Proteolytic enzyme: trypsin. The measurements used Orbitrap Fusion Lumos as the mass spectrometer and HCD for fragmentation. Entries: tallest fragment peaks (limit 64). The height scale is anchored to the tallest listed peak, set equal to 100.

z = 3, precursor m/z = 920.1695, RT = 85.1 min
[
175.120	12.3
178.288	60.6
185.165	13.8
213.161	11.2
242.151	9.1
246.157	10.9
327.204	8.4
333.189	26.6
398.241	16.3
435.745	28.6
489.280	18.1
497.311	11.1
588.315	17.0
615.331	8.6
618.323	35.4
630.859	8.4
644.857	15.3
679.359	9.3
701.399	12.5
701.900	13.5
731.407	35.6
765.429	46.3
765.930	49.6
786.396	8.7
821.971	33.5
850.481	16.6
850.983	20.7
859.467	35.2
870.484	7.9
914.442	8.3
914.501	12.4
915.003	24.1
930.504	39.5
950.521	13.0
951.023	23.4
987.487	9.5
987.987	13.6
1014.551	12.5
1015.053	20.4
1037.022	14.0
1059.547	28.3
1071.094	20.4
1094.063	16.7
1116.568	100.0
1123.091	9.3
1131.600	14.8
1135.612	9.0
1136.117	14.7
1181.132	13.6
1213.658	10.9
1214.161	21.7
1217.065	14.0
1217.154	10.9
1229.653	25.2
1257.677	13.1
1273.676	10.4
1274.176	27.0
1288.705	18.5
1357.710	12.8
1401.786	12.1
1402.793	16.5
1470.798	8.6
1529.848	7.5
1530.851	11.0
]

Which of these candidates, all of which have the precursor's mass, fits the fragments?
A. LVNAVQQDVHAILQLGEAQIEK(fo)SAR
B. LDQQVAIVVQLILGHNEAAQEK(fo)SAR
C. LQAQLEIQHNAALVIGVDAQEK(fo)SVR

Option A.

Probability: 90%
Labelled peaks:
175.120	y1 +R
246.157	y2 +A
333.189	y3 +S
489.280	y4 +K(fo)
618.323	y5 +E
731.407	y6 +I
859.467	y7 +Q
930.504	y8 +A
1059.547	y9 +E
1116.568	y10 +G
1229.653	y11 +L
615.331	y11++
1357.710	y12 +Q
679.359	y12++
1470.798	y13 +L
1131.600	y20++
1181.132	y21++ +V
1273.676	y23++ +NA
213.161	b2 +LV
327.204	b3 +N
398.241	b4 +A
497.311	b5 +V
588.315	b11++
1288.705	b12 +I
644.857	b12++
1401.786	b13 +L
701.399	b13++
1529.848	b14 +Q
765.429	b14++
821.971	b15++ +L
850.481	b16++ +G
915.003	b17++ +E
950.521	b18++ +A
1014.551	b19++ +Q
1071.094	b20++ +I
1135.612	b21++ +E
1213.658	b22++ +K(fo)
1123.091	y20-NH3++
185.165	a2
914.501	precursor-NH3+++
242.151	internal LQ
701.900	b13++ iso1
765.930	b14++ iso1
850.983	b16++ iso1
951.023	b18++ iso1
1015.053	b19++ iso1
1136.117	b21++ iso1
1214.161	b22++ iso1
1274.176	y23++ iso1
1402.793	b13 iso1
1530.851	b14 iso1